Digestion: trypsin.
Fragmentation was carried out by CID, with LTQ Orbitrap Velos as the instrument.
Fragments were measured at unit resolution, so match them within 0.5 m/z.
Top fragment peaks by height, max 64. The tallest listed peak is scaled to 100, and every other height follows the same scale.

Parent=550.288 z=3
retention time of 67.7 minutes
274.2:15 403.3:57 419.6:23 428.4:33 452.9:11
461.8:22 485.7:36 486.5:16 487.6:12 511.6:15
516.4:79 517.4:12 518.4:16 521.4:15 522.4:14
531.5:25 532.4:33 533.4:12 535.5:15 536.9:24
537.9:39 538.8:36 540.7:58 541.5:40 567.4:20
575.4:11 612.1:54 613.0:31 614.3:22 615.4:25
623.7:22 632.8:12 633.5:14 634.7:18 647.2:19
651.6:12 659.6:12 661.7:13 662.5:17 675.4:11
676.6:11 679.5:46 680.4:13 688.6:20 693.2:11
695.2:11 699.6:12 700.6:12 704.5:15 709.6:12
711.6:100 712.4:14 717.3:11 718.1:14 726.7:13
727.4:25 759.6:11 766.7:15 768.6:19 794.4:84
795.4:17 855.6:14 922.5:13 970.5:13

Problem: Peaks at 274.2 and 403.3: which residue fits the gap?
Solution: It works out to 129.1, which fits glutamate (E) (residue mass 129.0).

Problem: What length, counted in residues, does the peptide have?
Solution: 13 residues.

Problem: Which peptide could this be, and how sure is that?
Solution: IKEENLQDYLEVR [99%]

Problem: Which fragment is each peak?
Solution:
274.2: y2
403.3: y3
428.4: b7²⁺
461.8: y7²⁺
485.7: b8²⁺
516.4: y4
517.4: y4+i
518.4: y8²⁺
567.4: b9²⁺
575.4: y9²⁺
614.3: b5
679.5: y5
680.4: y5+i
688.6: b11²⁺
704.5: y11²⁺
727.4: b6
768.6: y12²⁺
794.4: y6
795.4: y6+i
855.6: b7
922.5: y7
970.5: b8